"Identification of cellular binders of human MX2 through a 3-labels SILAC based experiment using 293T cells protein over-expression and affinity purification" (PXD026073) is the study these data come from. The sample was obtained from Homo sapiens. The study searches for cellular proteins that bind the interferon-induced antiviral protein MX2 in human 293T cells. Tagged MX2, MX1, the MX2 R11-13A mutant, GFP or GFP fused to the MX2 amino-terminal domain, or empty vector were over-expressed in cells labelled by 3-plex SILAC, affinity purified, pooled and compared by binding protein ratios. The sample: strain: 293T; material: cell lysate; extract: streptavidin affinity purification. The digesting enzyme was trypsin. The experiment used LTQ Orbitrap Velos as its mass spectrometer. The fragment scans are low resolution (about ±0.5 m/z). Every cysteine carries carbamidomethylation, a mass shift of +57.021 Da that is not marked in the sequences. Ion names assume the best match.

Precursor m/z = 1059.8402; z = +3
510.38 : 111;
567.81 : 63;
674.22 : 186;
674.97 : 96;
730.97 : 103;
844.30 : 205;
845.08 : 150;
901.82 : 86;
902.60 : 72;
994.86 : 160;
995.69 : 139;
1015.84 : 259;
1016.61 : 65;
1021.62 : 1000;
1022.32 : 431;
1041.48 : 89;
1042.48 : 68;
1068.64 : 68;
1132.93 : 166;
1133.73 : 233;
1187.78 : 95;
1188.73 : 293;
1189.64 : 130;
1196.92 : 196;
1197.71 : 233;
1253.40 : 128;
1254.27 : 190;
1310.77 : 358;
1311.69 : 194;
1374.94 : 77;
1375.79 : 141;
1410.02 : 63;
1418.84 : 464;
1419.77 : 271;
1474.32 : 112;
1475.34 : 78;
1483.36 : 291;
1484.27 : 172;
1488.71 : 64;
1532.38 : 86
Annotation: nothing assigned
Matches: none found